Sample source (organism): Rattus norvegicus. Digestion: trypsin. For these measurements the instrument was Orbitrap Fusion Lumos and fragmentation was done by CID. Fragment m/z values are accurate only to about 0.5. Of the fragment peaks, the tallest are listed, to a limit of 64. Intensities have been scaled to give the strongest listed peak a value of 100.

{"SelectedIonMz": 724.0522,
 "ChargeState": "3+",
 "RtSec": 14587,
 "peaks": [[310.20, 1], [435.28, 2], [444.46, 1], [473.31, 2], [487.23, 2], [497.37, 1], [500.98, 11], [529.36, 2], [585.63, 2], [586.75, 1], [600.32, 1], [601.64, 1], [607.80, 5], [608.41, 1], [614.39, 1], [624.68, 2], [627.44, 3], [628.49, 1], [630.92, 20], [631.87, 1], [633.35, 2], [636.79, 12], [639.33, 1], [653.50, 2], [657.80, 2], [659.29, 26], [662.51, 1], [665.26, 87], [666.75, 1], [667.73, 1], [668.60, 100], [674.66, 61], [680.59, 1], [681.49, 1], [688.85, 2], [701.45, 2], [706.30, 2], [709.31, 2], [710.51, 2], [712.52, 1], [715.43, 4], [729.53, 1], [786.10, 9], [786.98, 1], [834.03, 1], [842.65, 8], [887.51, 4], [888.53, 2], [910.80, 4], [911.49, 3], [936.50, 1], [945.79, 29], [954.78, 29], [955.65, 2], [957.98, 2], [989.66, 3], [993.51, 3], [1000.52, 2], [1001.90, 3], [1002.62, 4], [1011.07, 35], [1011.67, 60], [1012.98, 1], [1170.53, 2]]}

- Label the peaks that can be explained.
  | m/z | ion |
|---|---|
| 887.51 | b6 |
| 1000.52 | b7 |
| 500.98 | b7(2+) |
| 786.10 | b13(2+) |
| 842.65 | b14(2+) |
| 911.49 | b15(2+) |
| 954.78 | b16(2+) |
| 1011.07 | b17(2+) |
| 633.35 | y12-H2O(2+) |
| 945.79 | b16-H2O(2+) |
| 473.31 | a3 |
| 888.53 | b6 iso1 |

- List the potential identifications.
  [TMT6plex]-GLTLSWIGDGNNILHSIM (very high)

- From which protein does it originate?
  Ornithine transcarbamylase, mitochondrial (Otc, P00481), residues 188 to 205.